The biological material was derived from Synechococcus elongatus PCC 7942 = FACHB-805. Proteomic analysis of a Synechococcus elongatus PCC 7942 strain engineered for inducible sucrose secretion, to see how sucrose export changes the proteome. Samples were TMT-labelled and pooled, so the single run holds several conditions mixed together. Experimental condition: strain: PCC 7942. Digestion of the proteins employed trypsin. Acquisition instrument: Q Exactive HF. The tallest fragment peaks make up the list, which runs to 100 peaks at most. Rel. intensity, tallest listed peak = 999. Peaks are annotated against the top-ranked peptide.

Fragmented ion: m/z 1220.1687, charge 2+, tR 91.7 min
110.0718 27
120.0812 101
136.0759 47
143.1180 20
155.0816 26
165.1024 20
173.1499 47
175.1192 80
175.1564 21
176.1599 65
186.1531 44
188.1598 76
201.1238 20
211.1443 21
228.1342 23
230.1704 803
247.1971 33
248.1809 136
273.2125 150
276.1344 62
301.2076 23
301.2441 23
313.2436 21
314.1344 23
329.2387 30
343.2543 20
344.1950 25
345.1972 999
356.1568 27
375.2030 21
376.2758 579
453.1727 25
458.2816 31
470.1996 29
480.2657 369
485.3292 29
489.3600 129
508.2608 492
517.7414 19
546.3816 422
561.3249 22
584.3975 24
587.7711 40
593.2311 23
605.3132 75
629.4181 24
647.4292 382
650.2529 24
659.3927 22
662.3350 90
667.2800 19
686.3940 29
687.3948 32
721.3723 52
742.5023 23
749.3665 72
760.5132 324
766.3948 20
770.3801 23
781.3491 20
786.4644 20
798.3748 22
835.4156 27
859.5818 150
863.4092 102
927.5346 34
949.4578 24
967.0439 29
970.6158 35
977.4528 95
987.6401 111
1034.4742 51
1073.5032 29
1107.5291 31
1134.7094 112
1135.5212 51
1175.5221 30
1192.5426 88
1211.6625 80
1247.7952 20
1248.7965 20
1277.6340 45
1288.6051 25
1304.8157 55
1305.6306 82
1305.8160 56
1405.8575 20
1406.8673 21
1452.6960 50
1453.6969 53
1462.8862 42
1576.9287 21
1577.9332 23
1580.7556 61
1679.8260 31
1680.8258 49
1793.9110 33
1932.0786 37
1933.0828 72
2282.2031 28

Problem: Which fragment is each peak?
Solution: imm F at 120.0812, imm Y at 136.0759, PG internal at 155.0816, QV internal at 228.1342, tag ion at 230.1704, FQ internal at 276.1344, b1+ at 345.1972, PGSN internal at 356.1568, FQV internal at 375.2030, y1+ at 376.2758, PGSNN internal at 470.1996, a2+ at 480.2657, y2+ at 489.3600, b2+ at 508.2608, y3+ at 546.3816, b3+ at 605.3132, y4-H2O+ at 629.4181, y4+ at 647.4292, b4+ at 662.3350, a5+ at 721.3723, y5-H2O+ at 742.5023, b5+ at 749.3665, y5+ at 760.5132, a6+ at 835.4156, y6+ at 859.5818, b6+ at 863.4092, a7+ at 949.4578, y7-NH3+ at 970.6158, b7+ at 977.4528, y7+ at 987.6401, b8+ at 1034.4742, a9+ at 1107.5291, y8+ at 1134.7094, b9+ at 1135.5212, b10-NH3+ at 1175.5221, b10+ at 1192.5426, precursor-NH3++ at 1211.6625, y9+ at 1247.7952, y9+ isotope at 1248.7965, a11+ at 1277.6340, b11-NH3+ at 1288.6051, y10+ at 1304.8157, b11+ at 1305.6306, y10+ isotope at 1305.8160, y11+ at 1405.8575, y11+ isotope at 1406.8673, b12+ at 1452.6960, b12+ isotope at 1453.6969, y12+ at 1462.8862, y13+ at 1576.9287, y13+ isotope at 1577.9332, b13+ at 1580.7556, b14+ at 1679.8260, b14+ isotope at 1680.8258, y17+ at 1932.0786, y17+ isotope at 1933.0828

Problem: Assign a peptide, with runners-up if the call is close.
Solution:
1. [+229.1629]-DYPGSNNGTGLFQVLTGLK[+229.1629]	high, 99%

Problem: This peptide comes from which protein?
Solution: Phosphoribulokinase (Synpcc7942_0977, Q31PL2), residues 296 to 314; it is shared, with other genes numbering 1.